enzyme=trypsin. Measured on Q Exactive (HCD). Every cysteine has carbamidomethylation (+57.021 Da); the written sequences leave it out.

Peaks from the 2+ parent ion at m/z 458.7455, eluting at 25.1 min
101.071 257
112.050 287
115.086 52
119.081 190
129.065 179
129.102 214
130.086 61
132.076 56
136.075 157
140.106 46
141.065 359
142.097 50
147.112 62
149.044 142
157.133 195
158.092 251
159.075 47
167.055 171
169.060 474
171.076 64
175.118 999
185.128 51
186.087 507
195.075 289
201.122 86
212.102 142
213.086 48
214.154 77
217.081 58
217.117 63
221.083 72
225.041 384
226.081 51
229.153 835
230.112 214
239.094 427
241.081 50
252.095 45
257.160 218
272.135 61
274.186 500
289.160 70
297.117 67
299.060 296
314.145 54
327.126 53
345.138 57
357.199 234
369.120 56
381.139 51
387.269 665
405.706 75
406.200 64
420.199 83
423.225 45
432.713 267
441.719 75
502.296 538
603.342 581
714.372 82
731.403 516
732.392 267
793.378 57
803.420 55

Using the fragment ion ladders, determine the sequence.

Precursor at m/z 458.7455 and 2+, hence neutral mass 915.476 Da.

y series (read from the C-terminus; start 19.018, water plus a proton):
y1 175.118: +156.100 = R
y2 274.186: +99.068 = V
y3 387.269: +113.083 = L/I
y4 502.296: +115.027 = D
y5 603.342: +101.046 = T
y6 731.403: +128.061 = Q
Step from the final y ion to the whole peptide (MH+): 185.08 = perhaps A + N, or G + Q (order unknown)

b ladder from the N-terminus, baseline proton = 1.007:
b2 186.087: +185.080 = perhaps A + N, or G + Q (order unknown)
b3 314.145: +128.058 = Q

What the steps support is [185.080]QTDLVR; they leave the rest open. Mass does not tell L from I, so L stands for either.

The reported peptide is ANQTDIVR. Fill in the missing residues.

- AN: calculated 185.080, observed 185.080
Peptide mass: 915.477 Da (calculated).

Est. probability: 0.99
Ion assignments:
101.07: imm. Q
158.09: a2
169.06: b2-NH3
175.12: y1
186.09: b2
212.10: QT-H2O internal
217.08: TD internal
230.11: QT internal
257.16: y2-NH3
274.19: y2
297.12: b3-NH3
314.15: b3
327.13: QTD-H2O internal
345.14: QTD internal
357.20: y6-H2O++
387.27: y3
423.23: y7++
502.30: y4
603.34: y5
714.37: y6-NH3
731.40: y6